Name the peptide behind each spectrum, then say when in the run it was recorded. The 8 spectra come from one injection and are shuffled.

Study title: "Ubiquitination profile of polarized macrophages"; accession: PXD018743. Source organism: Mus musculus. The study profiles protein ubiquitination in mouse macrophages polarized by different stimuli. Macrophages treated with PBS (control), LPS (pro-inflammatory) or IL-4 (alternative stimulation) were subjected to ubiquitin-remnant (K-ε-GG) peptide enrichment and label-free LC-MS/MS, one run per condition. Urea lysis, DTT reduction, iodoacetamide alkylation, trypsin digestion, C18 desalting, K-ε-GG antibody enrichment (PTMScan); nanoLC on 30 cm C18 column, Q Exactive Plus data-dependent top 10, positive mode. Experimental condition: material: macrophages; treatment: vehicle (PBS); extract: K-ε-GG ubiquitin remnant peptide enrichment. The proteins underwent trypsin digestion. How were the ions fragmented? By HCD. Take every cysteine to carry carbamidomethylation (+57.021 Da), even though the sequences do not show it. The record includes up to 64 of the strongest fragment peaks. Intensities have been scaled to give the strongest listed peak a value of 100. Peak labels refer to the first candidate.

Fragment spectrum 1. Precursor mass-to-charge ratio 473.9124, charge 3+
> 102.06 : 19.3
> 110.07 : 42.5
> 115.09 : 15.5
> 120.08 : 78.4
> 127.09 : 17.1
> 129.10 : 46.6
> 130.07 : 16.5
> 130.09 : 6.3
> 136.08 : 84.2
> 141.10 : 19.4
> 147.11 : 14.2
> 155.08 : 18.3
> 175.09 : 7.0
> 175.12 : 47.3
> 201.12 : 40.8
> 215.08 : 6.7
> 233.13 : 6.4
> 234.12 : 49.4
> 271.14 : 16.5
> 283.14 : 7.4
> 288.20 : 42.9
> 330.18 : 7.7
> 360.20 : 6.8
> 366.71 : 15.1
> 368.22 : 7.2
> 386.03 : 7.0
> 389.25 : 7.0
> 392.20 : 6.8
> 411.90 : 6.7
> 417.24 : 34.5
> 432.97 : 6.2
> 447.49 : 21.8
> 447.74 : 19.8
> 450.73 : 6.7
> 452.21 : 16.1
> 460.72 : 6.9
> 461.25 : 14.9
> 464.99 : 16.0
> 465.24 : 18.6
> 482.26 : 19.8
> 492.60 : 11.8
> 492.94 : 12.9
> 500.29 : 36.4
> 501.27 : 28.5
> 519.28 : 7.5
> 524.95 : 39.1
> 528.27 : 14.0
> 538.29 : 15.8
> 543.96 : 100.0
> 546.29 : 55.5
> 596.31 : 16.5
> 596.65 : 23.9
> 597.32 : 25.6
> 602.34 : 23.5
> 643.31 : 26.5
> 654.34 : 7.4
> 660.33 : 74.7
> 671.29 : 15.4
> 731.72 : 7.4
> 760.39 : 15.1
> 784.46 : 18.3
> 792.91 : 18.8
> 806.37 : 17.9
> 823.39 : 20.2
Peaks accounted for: {"175.12": "y1 +R", "288.20": "y2 +L", "417.24": "y3 +E", "546.29": "y4 +E", "660.33": "y5 +N", "823.39": "y6 +Y", "460.72": "y7²⁺ +P", "330.18": "b2 +SK[GG]", "500.29": "b4 +LG", "760.39": "b6 +PY", "528.27": "y4-H2O", "643.31": "y5-NH3", "806.37": "y6-NH3", "452.21": "y7-NH3²⁺", "102.06": "E immonium", "136.08": "Y immonium"}
Candidates, best first:
* SK[GG]LGPYNEELR (0.99)
RT (min): 39.4

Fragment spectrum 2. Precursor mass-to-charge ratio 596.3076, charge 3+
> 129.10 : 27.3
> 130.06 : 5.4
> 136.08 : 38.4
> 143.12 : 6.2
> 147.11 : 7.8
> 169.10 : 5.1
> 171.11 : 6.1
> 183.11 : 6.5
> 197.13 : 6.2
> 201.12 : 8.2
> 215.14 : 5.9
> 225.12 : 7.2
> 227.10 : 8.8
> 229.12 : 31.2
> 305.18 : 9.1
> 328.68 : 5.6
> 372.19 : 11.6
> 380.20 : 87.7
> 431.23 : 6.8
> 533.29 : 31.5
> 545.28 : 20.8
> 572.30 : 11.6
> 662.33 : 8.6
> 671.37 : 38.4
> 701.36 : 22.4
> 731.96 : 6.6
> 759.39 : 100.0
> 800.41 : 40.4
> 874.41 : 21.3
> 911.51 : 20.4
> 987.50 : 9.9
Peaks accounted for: {"147.11": "y1 +K", "305.18": "y3 +GT", "533.29": "y5 +VE", "662.33": "y6 +E", "759.39": "y7 +P", "380.20": "y7²⁺", "874.41": "y8 +D", "987.50": "y9 +L", "572.30": "b4", "671.37": "b5 +V", "800.41": "b6 +E", "129.10": "y1-H2O", "201.12": "int. DL-CO", "227.10": "int. PE", "229.12": "int. DL"}
Candidates, best first:
* TK[GG]DLVELDPEVEGTK (0.99)
RT (min): 50.0

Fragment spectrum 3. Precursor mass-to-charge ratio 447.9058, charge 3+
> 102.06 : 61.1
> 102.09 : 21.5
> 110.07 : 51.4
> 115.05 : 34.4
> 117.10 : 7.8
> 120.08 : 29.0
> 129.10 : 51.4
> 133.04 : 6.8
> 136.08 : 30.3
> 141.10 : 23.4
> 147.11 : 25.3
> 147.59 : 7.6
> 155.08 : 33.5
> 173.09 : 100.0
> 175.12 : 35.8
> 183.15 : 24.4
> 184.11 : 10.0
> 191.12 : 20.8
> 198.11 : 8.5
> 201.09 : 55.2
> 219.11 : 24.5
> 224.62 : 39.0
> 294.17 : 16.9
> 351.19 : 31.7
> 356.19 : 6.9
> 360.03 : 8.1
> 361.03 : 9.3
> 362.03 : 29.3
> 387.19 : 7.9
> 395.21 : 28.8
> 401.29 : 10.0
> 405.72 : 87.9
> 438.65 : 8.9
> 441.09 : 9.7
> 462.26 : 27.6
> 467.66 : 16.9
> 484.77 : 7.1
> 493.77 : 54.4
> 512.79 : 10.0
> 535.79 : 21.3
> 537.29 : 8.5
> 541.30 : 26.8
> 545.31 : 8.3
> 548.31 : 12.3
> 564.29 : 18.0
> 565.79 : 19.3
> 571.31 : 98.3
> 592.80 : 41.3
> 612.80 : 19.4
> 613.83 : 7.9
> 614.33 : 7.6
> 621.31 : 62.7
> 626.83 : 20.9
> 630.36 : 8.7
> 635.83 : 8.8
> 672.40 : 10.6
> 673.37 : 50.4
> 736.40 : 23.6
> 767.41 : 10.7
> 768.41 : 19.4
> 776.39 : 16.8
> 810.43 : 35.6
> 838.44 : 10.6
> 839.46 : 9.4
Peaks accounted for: {"175.12": "y1 +R", "545.31": "y3 +QK[GG]", "673.37": "y4 +Q", "810.43": "y5 +H", "405.72": "y5²⁺", "462.26": "y6²⁺ +L", "535.79": "y7²⁺ +F", "571.31": "y8²⁺ +A", "635.83": "y9²⁺ +E", "201.09": "b2 +AE", "626.83": "y9-H2O²⁺", "173.09": "a2", "102.06": "E immonium", "110.07": "H immonium", "120.08": "F immonium"}
Candidates, best first:
* AEAFLHQQK[GG]R (0.99)
RT (min): 25.2

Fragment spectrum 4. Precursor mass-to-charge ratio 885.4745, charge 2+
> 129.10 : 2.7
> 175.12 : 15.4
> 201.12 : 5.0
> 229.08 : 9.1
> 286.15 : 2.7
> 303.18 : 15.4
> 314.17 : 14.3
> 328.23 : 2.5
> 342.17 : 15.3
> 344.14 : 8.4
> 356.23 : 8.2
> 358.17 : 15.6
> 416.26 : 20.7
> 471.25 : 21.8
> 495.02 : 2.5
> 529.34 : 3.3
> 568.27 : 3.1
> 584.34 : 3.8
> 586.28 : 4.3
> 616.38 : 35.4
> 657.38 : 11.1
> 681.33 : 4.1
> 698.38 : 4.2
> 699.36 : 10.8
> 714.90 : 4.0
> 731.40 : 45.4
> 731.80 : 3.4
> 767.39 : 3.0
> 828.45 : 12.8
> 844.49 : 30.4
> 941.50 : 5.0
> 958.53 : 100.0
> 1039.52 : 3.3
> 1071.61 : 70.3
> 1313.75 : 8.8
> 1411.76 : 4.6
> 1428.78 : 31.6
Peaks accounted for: {"175.12": "y1 +R", "303.18": "y2 +Q", "416.26": "y3 +I", "529.34": "y4 +I", "616.38": "y5 +S", "731.40": "y6 +D", "844.49": "y7 +I", "958.53": "y8 +N", "1071.61": "y9 +L", "1313.75": "y10 +K[GG]", "657.38": "y10²⁺", "1428.78": "y11 +D", "714.90": "y11²⁺", "229.08": "b2 +[Acetyl]-AD", "342.17": "b3 +I", "286.15": "y2-NH3", "941.50": "y8-NH3", "471.25": "y8-NH3²⁺", "1411.76": "y11-NH3", "314.17": "a3", "201.12": "int. SI", "328.23": "int. K[GG]L-CO", "344.14": "int. DID", "356.23": "int. K[GG]L", "358.17": "int. DK[GG]", "584.34": "int. IDK[GG]L", "586.28": "int. DIDK[GG]"}
Candidates, best first:
* [Acetyl]-ADIDK[GG]LNIDSIIQR (0.99)
RT (min): 75.1

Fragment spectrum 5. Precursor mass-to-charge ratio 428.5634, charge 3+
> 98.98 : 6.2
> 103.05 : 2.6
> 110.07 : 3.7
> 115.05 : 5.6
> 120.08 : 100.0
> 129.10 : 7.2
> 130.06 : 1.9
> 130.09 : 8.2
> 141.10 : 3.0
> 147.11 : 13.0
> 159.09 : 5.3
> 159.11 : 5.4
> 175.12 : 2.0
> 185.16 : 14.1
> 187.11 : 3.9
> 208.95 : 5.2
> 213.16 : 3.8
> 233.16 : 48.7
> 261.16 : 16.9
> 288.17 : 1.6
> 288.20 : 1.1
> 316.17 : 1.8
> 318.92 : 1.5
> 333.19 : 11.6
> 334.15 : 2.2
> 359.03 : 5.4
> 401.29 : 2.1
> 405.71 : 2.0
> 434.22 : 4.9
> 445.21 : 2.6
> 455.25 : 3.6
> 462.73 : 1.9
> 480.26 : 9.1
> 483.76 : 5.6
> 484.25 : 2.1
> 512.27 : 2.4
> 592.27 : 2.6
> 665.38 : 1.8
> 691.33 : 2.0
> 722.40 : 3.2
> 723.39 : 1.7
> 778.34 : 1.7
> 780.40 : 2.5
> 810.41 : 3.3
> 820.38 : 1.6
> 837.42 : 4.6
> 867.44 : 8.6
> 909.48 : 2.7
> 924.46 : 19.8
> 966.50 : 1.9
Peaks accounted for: {"147.11": "y1 +K", "333.19": "y2 +W", "480.26": "y3 +F", "722.40": "y4 +K[GG]", "837.42": "y5 +D", "924.46": "y6 +S", "462.73": "y6²⁺", "512.27": "y7²⁺ +V", "261.16": "b2 +FL", "129.10": "y1-H2O", "130.09": "y1-NH3", "316.17": "y2-NH3", "233.16": "a2", "159.11": "int. VS-CO", "185.16": "int. LV-CO", "187.11": "int. VS", "213.16": "int. LV", "334.15": "int. FW", "445.21": "int. SDK[GG]", "592.27": "int. SDK[GG]F", "120.08": "F immonium", "159.09": "W immonium"}
Candidates, best first:
* FLVSDK[GG]FWK (0.99)
RT (min): 61.9

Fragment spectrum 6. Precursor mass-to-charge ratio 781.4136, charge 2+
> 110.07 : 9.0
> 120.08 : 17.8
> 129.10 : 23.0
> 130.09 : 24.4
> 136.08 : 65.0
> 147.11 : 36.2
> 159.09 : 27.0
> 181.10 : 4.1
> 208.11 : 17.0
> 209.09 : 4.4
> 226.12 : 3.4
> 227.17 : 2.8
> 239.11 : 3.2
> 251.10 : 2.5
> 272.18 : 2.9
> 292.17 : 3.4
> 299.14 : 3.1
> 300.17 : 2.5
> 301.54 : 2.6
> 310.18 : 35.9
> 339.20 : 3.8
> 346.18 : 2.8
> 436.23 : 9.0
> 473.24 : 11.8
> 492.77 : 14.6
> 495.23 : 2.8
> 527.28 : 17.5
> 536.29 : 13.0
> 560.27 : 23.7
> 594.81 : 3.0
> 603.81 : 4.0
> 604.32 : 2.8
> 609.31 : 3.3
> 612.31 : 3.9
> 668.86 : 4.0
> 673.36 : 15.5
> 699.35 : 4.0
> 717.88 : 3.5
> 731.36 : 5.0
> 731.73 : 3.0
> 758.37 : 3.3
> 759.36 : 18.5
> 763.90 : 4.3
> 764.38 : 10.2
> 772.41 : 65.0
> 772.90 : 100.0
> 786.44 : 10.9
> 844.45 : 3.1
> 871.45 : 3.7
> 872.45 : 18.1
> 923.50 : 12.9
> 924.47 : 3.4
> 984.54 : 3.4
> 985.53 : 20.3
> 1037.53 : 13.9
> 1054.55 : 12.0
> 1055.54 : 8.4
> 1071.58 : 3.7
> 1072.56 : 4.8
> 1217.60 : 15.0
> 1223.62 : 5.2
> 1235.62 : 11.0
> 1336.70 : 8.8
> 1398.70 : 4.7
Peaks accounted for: {"147.11": "y1 +K", "310.18": "y2 +Y", "473.24": "y3 +Y", "560.27": "y4 +S", "673.36": "y5 +L", "786.44": "y6 +L", "923.50": "y7 +H", "1037.53": "y8 +N", "1223.62": "y9 +W", "612.31": "y9²⁺", "1336.70": "y10 +L", "668.86": "y10²⁺", "226.12": "b2 +QP", "339.20": "b3 +L", "129.10": "y1-H2O", "130.09": "y1-NH3", "292.17": "y2-H2O", "603.81": "y9-NH3²⁺", "208.11": "b2-H2O", "209.09": "b2-NH3", "758.37": "b6-H2O", "759.36": "b6-NH3", "871.45": "b7-H2O", "872.45": "b7-NH3", "436.23": "b7-H2O²⁺", "984.54": "b8-H2O", "985.53": "b8-NH3", "492.77": "b8-H2O²⁺", "1071.58": "b9-H2O", "1072.56": "b9-NH3", "536.29": "b9-H2O²⁺", "1235.62": "b10-NH3", "699.35": "b11-H2O²⁺", "772.41": "prec-H2O²⁺", "772.90": "prec-NH3²⁺", "227.17": "int. LL", "251.10": "int. SY", "272.18": "int. LW-CO", "300.17": "int. LW", "110.07": "H immonium", "136.08": "Y immonium", "159.09": "W immonium"}
Candidates, best first:
* QPLWNHLLSYYK (0.99)
RT (min): 69.1

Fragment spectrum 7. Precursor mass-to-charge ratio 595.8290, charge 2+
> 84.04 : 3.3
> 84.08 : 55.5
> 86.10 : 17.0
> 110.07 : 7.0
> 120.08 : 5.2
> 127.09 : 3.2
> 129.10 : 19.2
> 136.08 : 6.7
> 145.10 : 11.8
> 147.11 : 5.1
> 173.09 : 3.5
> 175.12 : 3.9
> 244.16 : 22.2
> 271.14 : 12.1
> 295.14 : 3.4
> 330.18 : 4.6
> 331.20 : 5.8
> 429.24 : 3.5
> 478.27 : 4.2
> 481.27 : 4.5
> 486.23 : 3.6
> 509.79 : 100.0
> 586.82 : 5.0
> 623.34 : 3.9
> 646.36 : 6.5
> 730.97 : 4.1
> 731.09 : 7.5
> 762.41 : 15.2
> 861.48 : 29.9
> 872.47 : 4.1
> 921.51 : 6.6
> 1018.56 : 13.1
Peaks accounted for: {"147.11": "y1 +K", "244.16": "y2 +P", "331.20": "y3 +S", "478.27": "y4 +F", "762.41": "y7 +NAV", "861.48": "y8 +V", "330.18": "b2 +SK[GG]", "429.24": "b3 +V", "129.10": "y1-H2O", "586.82": "prec-H2O²⁺", "84.08": "K-NH3 immonium", "120.08": "F immonium"}
Candidates, best first:
* SK[GG]VNAVFSPK (0.99)
RT (min): 35.2

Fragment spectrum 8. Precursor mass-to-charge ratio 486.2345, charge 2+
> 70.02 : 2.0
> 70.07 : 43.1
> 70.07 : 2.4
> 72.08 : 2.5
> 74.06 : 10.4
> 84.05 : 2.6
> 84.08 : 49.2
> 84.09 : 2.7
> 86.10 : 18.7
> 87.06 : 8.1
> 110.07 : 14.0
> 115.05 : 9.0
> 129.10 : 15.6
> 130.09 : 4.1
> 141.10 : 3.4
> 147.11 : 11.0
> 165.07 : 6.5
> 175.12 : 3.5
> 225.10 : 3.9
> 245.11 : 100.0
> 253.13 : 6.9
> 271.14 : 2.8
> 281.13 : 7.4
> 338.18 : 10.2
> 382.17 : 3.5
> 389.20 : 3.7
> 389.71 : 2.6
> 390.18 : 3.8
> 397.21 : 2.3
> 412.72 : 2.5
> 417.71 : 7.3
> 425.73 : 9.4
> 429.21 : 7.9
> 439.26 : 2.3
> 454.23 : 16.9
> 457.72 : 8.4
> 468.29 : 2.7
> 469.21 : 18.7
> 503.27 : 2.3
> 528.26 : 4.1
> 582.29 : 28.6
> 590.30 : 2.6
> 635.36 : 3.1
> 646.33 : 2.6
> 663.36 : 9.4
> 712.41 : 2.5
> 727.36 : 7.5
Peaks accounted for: {"245.11": "y2 +PE", "382.17": "y3 +H", "469.21": "y4 +S", "582.29": "y5 +L", "390.18": "b2 +M[Oxidation]K[GG]", "503.27": "b3 +L", "590.30": "b4 +S", "727.36": "b5 +H", "412.72": "b6²⁺ +P", "663.36": "b5-CH4SO", "454.23": "prec-CH4SO²⁺", "225.10": "int. SH", "338.18": "int. LSH", "70.07": "P immonium", "84.05": "E-H2O immonium", "86.10": "L/I immonium", "110.07": "H immonium"}
Candidates, best first:
* M[Oxidation]K[GG]LSHPE (0.99)
RT (min): 18.7